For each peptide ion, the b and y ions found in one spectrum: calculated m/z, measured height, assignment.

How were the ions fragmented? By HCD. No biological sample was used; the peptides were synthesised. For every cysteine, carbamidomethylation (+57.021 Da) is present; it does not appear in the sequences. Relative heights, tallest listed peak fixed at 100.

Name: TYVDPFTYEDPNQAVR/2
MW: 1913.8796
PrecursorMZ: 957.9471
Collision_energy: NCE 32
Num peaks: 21
175.119 10 y1
265.118 64 b2
274.187 3 y2
345.224 5 y3
364.187 6 b3
473.283 2 y4
479.214 8 b4
576.266 1 b5
587.326 1 y5
684.379 100 y6
718.844 11 y12 2+
723.335 3 b6
799.406 16 y7
824.383 2 b7
928.448 18 y8
1091.512 24 y9
1192.559 25 y10
1339.628 8 y11
1436.680 33 y12
1551.707 8 y13
1650.776 2 y14

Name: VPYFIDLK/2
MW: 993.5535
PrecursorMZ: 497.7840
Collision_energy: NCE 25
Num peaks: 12
147.113 2 y1
197.128 8 b2
260.197 29 y2
360.192 2 b3
399.723 3 y6 2+
448.250 100 y7 2+
488.308 3 y4
507.260 1 b4
635.376 7 y5
735.371 15 b6
798.440 18 y6
895.492 13 y7

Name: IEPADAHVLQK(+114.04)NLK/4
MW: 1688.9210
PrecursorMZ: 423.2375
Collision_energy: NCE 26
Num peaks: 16
147.113 5 y1
243.134 30 b2
260.197 3 y2
374.240 3 y3
429.264 3 y6 2+
478.798 3 y7 2+
483.272 100 y12 3+
537.783 1 b10 2+
547.327 4 y8 2+
582.846 6 y9 2+
616.378 6 y4
640.359 13 y10 2+
675.878 30 y11 2+
744.436 9 y5
857.520 12 y6
956.589 3 y7

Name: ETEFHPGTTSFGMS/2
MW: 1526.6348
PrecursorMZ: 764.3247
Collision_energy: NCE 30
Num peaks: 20
106.050 9 y1
231.098 10 b2
237.090 49 y2
294.112 10 y3
360.140 7 b3
441.180 10 y4
507.209 3 b4
544.238 2 b10 2+
629.260 3 y6
644.267 44 b5
646.283 12 b12 2+
798.342 4 b7
884.382 16 y9
899.389 9 b8
1000.437 9 b9
1021.441 4 y10
1087.469 19 b10
1234.537 15 b11
1291.559 100 b12
1297.552 5 y12

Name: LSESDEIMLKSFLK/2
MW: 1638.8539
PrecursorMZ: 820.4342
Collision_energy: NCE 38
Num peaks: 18
147.113 86 y1
201.123 60 b2
260.197 55 y2
330.166 13 b3
407.265 29 y3
417.198 13 b4
494.297 100 y4
622.392 79 y5
655.855 11 y11 2+
661.268 14 b6
735.476 57 y6
866.517 92 y7
905.392 8 b8
979.601 41 y8
1108.643 24 y9
1223.670 24 y10
1310.702 38 y11
1526.777 14 y13

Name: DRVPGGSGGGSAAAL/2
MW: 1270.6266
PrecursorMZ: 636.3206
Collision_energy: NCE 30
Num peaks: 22
132.102 28 y1
203.139 58 y2
272.135 11 b2
274.176 7 y3
371.204 41 b3
392.191 6 b9 2+
420.702 16 b10 2+
464.218 35 b11 2+
499.736 69 b12 2+
525.278 5 b5
535.255 100 b13 2+
570.773 28 b14 2+
582.299 7 b6
669.331 8 b7
726.353 6 b8
783.374 10 b9
840.396 10 b10
901.437 13 y12
927.428 19 b11
998.465 42 b12
1069.502 57 b13
1140.539 16 b14

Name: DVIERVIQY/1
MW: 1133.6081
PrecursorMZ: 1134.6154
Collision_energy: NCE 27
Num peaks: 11
215.103 2 b2
328.187 7 b3
457.229 3 b4
613.330 20 b5
678.393 36 y5
712.399 8 b6
807.436 5 y6
825.483 9 b7
920.520 5 y7
953.541 35 b8
1019.588 100 y8

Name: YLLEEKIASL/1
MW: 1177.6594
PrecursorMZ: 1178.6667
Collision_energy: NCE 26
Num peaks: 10
277.155 5 b2
390.239 5 b3
519.281 6 b4
531.350 9 y5
648.324 17 b5
660.393 8 y6
776.419 27 b6
889.503 100 b7
960.540 73 b8
1047.572 35 b9

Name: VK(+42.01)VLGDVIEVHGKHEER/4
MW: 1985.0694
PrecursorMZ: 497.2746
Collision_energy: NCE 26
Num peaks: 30
175.119 2 y1
270.181 42 b2
285.635 3 y4 2+
304.162 7 y2
327.695 2 b6 2+
331.174 3 y8 3+
369.250 20 b3
374.188 4 y9 3+
378.193 3 y6 2+
411.883 27 y10 3+
433.204 3 y3
444.905 10 y11 3+
446.723 27 y7 2+
482.334 7 b4
483.248 2 y12 3+
496.257 36 y8 2+
502.255 4 y13 3+
539.355 3 b5
539.950 12 y14 3+
560.778 100 y9 2+
570.263 6 y4
572.972 11 y15 3+
617.320 94 y10 2+
629.674 8 y16 3+
654.382 35 b6
666.855 16 y11 2+
724.368 10 y12 2+
752.879 68 y13 2+
755.379 9 y6
809.421 24 y14 2+

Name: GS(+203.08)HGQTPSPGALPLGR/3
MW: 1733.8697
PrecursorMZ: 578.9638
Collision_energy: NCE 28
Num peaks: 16
175.119 2 y1
221.642 12 y4 2+
232.140 1 y2
278.184 2 y5 2+
345.224 2 y3
390.740 100 y8 2+
442.277 91 y4
482.782 5 y10 2+
555.361 18 y5
626.398 13 y6
683.420 33 y7
771.327 2 b6
780.473 71 y8
867.505 10 y9
955.412 7 b8
964.557 27 y10